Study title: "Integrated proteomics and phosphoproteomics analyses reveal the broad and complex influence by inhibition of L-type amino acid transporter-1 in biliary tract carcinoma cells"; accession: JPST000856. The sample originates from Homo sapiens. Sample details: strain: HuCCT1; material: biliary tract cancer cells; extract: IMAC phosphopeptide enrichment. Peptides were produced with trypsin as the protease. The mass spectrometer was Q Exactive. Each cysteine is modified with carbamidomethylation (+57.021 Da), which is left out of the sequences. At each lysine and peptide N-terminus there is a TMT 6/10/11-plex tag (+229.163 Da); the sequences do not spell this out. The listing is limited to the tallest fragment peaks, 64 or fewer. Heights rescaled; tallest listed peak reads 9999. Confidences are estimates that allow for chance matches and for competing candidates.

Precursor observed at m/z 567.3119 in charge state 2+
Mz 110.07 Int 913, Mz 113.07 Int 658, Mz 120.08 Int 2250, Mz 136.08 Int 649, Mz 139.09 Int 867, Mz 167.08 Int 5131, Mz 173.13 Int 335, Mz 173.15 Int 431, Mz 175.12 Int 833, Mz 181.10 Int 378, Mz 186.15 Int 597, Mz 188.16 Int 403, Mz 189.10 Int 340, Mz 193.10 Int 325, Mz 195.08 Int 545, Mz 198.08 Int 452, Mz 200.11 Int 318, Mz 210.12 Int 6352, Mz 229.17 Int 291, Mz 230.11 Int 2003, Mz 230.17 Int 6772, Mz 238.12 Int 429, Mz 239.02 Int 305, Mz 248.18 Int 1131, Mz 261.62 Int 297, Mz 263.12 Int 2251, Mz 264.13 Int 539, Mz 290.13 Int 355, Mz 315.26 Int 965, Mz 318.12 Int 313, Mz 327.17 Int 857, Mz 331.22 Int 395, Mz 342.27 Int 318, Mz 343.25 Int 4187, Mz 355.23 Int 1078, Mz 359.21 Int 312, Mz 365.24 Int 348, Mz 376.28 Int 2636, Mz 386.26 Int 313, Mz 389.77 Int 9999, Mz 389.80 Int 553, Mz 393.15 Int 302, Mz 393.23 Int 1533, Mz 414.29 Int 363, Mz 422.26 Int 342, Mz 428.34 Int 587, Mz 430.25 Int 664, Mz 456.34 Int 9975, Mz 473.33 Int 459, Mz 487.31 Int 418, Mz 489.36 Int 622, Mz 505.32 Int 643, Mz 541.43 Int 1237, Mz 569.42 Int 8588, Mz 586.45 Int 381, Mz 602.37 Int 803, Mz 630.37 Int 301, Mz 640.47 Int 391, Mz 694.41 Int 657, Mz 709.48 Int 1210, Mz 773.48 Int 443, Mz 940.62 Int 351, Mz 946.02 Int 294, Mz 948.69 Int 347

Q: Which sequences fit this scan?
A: LLLAS[Phospho]PPN
Conf.: very strong, 99%

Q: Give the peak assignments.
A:
230.11,y2
230.17,whole tag
315.26,a1
327.17,y3
343.25,b1
428.34,a2
456.34,b2
541.43,a3
569.42,b3
709.48,b5-H3PO4